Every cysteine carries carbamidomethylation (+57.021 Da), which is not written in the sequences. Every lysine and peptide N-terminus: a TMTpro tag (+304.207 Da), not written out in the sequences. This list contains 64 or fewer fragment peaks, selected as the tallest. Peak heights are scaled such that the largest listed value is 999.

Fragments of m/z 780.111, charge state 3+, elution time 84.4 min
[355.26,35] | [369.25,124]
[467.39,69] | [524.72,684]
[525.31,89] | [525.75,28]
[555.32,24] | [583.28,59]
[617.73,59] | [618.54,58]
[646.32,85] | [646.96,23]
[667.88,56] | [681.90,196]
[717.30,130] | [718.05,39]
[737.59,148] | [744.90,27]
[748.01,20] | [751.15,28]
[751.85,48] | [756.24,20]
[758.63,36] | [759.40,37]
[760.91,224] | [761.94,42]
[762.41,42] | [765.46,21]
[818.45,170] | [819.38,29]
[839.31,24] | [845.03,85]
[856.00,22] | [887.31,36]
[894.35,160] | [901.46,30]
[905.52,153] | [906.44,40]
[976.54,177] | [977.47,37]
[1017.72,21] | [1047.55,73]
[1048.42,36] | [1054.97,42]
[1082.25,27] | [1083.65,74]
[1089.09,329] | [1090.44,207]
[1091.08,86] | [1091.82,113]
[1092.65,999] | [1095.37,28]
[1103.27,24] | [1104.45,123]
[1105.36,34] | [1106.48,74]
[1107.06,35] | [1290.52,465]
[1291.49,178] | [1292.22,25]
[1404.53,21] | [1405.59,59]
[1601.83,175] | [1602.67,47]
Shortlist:
1. KPVDWGAASPAIQSFR (confidence 99%)
Elemental formula: C95[13C]14H170N24[15N]4O28 | Calculated mass: 2337.3090 Da | Explained intensity: 44% | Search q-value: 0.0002 | Organism: Mus musculus | Observed mass: 2337.311 Da | Stretches of unproven order: P2-V3, P10-A11, Q13-R16
Peak labels: 1290.52: y12; 760.91: b9 2+; 681.90: b7 2+; 1291.49: y12 isotope; 976.54: y9; 1601.83: y15; 818.45: y7; 905.52: y8; 737.59: b1; 717.30: b8 2+; 369.25: b1 2+; 1104.45: y11; 525.31: b4 2+; 646.32: y12 2+ or b6 2+; 845.03: b11 2+; 1047.55: y10; 467.39: b3 2+; 1405.59: y13; 1602.67: y15 isotope; 906.44: y8 isotope; 977.47: y9 isotope; 1048.42: y10 isotope; 1105.36: y11 isotope; 901.46: b12 2+; 819.38: y7 isotope

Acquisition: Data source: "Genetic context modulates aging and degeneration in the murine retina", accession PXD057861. This one is from Mus musculus. The protease used was trypsin. Instrument and fragmentation method: Orbitrap Eclipse, CID. Low-resolution MS/MS; allow 0.5 m/z on fragment masses.